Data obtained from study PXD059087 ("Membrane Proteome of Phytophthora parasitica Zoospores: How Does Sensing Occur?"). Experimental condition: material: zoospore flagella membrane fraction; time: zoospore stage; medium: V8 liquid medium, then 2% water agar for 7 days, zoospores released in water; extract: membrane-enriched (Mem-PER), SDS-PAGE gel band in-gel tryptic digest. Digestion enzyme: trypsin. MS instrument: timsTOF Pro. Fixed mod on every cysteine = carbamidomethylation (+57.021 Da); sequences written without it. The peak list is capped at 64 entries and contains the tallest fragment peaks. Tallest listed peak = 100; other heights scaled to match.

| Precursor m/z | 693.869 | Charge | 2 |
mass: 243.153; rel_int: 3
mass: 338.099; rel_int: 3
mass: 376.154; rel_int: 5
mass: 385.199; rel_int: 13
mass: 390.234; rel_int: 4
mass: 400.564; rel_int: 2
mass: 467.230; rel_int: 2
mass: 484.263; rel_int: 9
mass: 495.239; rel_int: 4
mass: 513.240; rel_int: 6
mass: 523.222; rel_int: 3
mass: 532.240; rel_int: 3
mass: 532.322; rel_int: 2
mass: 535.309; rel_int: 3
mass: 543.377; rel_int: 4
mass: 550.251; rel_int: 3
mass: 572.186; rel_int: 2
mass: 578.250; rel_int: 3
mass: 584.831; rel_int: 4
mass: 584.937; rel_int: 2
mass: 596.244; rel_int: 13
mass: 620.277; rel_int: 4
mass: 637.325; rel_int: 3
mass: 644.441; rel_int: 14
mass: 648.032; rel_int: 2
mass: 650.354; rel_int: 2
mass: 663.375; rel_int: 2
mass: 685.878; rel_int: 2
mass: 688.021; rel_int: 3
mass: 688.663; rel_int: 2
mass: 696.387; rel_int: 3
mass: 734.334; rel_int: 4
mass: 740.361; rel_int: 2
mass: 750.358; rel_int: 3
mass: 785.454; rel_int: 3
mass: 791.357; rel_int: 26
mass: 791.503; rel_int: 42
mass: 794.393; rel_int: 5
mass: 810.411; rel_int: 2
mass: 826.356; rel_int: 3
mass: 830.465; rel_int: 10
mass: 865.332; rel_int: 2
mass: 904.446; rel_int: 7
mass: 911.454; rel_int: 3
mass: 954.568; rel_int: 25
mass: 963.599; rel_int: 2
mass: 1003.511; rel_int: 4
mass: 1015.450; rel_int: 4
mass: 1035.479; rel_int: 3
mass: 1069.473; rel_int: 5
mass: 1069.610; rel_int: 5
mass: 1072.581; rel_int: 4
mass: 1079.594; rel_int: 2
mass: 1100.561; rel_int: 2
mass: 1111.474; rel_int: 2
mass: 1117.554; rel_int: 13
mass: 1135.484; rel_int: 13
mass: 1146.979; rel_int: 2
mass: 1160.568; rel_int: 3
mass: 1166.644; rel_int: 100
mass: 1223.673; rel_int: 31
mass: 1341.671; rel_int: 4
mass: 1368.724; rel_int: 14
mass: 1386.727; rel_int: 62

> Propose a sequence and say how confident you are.
  YGPDYFTVAIIK (high)

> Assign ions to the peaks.
y10 1166.64, y7 791.50, y11 1223.67, y8 954.57, y6 644.44, b5 596.24, y9 1069.61, int. PDY 376.15, y5 543.38, y9^2 535.31, b7-H2O 826.36, int. PDYF 523.22

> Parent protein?
PX domain-containing protein (AM587_10006022, W2G4J4), residues 15 to 26.

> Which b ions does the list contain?
b5.

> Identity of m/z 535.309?
What appears at m/z 535.309 is y9^2, namely the last 9 residues (DYFTVAIIK), charge 2+.